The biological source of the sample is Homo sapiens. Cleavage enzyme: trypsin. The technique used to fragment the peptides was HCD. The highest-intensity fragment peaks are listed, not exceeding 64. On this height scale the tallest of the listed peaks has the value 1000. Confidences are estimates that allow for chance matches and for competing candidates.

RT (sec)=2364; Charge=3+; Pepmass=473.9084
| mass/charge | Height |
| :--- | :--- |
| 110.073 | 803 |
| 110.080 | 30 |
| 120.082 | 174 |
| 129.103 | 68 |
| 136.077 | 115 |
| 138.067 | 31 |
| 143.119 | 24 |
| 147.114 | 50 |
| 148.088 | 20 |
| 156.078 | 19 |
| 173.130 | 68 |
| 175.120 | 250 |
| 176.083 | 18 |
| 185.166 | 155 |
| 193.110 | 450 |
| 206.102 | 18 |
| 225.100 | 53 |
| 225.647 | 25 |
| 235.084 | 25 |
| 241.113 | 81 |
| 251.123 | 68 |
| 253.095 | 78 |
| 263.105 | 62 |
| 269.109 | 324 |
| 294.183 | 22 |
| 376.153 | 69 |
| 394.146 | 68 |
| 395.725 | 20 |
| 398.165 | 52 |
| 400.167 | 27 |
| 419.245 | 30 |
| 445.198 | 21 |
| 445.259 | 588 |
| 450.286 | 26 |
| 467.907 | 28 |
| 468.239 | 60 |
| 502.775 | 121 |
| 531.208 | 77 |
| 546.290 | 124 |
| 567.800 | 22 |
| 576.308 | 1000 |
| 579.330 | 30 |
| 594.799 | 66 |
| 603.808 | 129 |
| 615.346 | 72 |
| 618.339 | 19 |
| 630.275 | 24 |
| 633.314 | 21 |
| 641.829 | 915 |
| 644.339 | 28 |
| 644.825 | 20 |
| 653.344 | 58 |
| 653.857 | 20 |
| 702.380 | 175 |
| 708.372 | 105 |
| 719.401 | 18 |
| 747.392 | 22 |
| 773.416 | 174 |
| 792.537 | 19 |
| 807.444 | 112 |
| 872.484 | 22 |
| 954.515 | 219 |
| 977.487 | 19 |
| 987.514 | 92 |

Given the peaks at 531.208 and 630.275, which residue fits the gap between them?
The interval measures 99.067 and matches valine (V), residue mass 99.068.

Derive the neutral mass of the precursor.
From (m/z − 1.00728) × 3 we get 1418.703 Da.

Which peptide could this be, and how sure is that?
HMFDVASGRLMR - confident

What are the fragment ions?
110.073: Imm-H, 120.082: Imm-F, 175.120: y1, 241.113: a2, 263.105: int(FD), 269.109: b2, 394.146: int(MFD), 395.725: y7²⁺, 398.165: b3-H2O, 419.245: y3, 445.259: y8²⁺, 467.907: precursor-H2O³⁺, 502.775: y9²⁺, 531.208: b4, 567.800: y10-NH3²⁺, 576.308: y10²⁺, 615.346: y5-NH3, 630.275: b5, 633.314: y11-NH3²⁺, 641.829: y11²⁺, 702.380: y6-NH3, 719.401: y6, 773.416: y7-NH3, 872.484: y8-NH3, 987.514: y9-NH3

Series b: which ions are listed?
b2, b4 and b5.

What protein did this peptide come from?
Spermatogenesis-associated protein 20 (SPATA20, Q8TB22), residues 542 to 553.

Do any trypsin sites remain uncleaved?
After R9; 1 in total.

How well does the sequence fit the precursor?
That is an error of +8.6 ppm, since the calculated m/z is 473.9043.